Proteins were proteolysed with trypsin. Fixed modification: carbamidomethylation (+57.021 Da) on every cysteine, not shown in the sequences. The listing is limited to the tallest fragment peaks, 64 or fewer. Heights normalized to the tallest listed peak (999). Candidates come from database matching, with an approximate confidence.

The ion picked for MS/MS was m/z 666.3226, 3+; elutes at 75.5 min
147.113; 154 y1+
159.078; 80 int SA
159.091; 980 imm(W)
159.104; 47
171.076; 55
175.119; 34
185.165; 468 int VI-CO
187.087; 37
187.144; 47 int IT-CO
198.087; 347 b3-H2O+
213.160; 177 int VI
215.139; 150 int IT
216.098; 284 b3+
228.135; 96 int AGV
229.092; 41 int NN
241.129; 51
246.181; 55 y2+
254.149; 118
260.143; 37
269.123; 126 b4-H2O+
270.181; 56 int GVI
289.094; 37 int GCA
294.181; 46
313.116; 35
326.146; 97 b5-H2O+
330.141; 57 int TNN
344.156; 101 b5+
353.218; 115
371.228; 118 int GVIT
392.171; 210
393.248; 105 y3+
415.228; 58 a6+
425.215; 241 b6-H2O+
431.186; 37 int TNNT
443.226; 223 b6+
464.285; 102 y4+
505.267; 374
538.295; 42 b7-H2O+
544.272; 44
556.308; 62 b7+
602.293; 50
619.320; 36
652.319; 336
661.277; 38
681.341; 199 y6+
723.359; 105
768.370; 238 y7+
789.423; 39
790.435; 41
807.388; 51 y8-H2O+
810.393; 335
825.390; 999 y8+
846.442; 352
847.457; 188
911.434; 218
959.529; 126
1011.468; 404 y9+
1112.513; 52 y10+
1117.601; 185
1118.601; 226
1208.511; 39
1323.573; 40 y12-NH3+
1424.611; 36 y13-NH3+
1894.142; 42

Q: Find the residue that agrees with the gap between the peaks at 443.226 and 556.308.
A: Taking the difference yields 113.082, in agreement with leucine or isoleucine (L/I), residue mass 113.084.

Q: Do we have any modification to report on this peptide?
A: No, there is none to report.

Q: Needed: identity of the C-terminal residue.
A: K = lysine.

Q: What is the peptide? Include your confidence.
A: AGSAGVITNNTWGSGCAFVK - confident

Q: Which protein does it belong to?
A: Helicobacter outer membrane protein (HPATCC43504_00452, A0AAD1DB07, Helicobacter pylori), residues 410 to 429; it is shared, with other genes numbering 24.

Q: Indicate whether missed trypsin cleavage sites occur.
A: There are none.

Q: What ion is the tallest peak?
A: The ion at m/z 825.390 is y8+, corresponding to the last 8 residues (GSGCAFVK), charge 1+.